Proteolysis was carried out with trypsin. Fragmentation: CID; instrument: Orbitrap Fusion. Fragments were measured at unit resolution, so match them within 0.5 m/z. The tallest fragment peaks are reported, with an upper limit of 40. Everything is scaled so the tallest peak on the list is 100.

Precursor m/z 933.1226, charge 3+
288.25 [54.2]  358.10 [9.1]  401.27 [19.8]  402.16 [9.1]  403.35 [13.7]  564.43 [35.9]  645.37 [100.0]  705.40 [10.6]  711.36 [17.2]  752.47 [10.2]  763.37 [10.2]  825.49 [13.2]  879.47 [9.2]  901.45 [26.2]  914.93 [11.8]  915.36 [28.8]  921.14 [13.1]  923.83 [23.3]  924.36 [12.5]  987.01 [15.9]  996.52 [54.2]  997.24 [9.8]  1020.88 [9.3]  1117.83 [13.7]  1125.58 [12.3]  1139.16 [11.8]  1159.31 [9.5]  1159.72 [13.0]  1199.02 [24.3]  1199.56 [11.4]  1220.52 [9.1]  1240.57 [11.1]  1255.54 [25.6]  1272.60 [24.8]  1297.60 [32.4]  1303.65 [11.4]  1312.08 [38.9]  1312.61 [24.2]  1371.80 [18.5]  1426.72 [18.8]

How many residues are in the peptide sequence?
24 residues.

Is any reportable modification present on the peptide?
None to report.

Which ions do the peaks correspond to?
y2	288.25
y8	996.52
b23++	1312.08
y4	564.43
y11	1297.60
b8-NH3	915.36
b16++	901.45
b22++ or b11-NH3	1255.54
b11	1272.60
b21++	1199.02
y3	401.27
y12	1426.72
b12	1371.80
y5	711.36
b18++	987.01
b20++	1117.83
y6	825.49
b17-H2O++	921.14
b10	1159.72
y9	1125.58
y20++	1139.16
y10	1240.57
y13++	763.37
y21++	1220.52
b3	358.10

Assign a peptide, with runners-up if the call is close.
EVEYPADKNIIVEGDEGNNFYIIR, firm

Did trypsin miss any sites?
The peptide has 1, after K8.

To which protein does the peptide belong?
Cyclic nucleotide-binding domain-containing protein (AB1Y20_006980, A0AB34J013), residues 251 to 274.